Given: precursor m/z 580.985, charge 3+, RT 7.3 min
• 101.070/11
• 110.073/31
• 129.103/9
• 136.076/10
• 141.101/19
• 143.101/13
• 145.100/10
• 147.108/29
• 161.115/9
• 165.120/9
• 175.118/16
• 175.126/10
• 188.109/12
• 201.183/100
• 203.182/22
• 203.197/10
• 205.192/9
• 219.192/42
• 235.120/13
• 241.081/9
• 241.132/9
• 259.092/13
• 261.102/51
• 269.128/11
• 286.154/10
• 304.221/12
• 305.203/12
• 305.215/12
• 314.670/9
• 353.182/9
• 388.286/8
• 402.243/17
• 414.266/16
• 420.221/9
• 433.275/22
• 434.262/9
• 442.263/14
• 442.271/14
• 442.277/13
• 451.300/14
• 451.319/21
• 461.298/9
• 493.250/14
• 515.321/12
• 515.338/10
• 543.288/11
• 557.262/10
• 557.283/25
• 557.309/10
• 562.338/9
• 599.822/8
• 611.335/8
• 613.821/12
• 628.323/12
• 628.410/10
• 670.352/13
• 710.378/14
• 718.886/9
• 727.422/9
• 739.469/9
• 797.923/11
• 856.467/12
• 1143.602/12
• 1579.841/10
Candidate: (+304.21)-HREEEQLLVQR (confidence 0.99)
Matched intensity: 26%
Bond coverage: 9 of 10
Protein: Protein bassoon (Bsn, O88778)
Position in protein: 2398-2408
Organism: Rattus norvegicus
Stretches of unproven order: V9-Q10
Labelled peaks: 101.070 is imm Q, 110.073 is imm H, 175.118 is y1+, 286.154 is y2-NH3+, 305.215 is cleaved tag, 402.243 is y3+, 420.221 is b4-NH3++, 434.262 is y7-H2O++, 442.271 is b1+, 493.250 is b5++, 515.338 is y4+, 557.283 is b6++, 613.821 is b7++, 628.410 is y5+, 710.378 is b3-NH3+, 727.422 is b3+, 856.467 is b4+, 1143.602 is y9+

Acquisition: Sample: Rattus norvegicus. Sample conditions: strain: Sprague-Dawley; material: whole brain tissue; time: 24 h after surgery; mixed groups: cecal ligation and puncture sepsis and sham surgery. Protein digestion was performed with trypsin. Mass spectrometer used: TripleTOF 5600.